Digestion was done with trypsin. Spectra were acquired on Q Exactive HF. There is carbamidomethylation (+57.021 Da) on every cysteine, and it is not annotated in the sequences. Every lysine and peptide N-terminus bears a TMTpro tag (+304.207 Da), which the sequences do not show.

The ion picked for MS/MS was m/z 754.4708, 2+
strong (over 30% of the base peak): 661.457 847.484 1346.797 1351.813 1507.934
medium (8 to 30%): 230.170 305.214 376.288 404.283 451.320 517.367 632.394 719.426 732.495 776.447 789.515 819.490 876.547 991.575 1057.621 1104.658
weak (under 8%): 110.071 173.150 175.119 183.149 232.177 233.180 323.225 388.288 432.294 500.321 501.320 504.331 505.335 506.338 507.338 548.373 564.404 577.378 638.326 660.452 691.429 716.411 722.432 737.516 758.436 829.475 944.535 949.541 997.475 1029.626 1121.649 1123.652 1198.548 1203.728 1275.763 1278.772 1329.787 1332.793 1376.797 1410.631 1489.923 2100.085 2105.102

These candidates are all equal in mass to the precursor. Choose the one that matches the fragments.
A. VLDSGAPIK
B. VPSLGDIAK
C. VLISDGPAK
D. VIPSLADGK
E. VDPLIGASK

A: VLDSGAPIK. Match counts for b and y ions: 16 for A, 4 for B, 6 for C, 6 for D and 4 for E.

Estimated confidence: almost certain
Assigned peaks:
intact tag: 305.214
a1: 376.288
b1: 404.283
y1: 451.320
b2: 517.367
y2: 564.404
b3: 632.394
y3: 661.457
a4: 691.429
b4: 719.426
y4: 732.495
b5-18: 758.436
b5: 776.447
y5: 789.515
a6: 819.490
b6-18: 829.475
b6: 847.484
y6: 876.547
b7: 944.535
y7: 991.575
a8: 1029.626
b8: 1057.621
y8: 1104.658
p: 1507.934